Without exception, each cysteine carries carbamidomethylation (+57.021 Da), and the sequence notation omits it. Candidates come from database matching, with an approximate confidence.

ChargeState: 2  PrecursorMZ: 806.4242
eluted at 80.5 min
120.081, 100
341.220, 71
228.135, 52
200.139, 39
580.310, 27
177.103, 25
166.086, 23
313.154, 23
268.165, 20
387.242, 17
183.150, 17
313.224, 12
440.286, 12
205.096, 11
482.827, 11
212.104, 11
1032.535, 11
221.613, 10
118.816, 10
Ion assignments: 166.086 y1, 313.154 y2, 580.310 y5, 228.135 b2, 341.220 b3, 440.286 b4, 1032.535 b9, 200.139 a2, 313.224 a3, 177.103 int GF-28, 205.096 int GF, 212.104 int NP, 268.165 int PLG, 120.081 Imm-F
Leading candidate: NLLVSYDINPLGFF (90%)
Modified residues: none
Monoisotopic mass: 1610.8344 Da
Mass error: -0.4 ppm
Explained intensity: 87%
Cleavages seen: 6 of 13
Neutral mass: 1610.834 Da

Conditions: Protein cleavage by trypsin.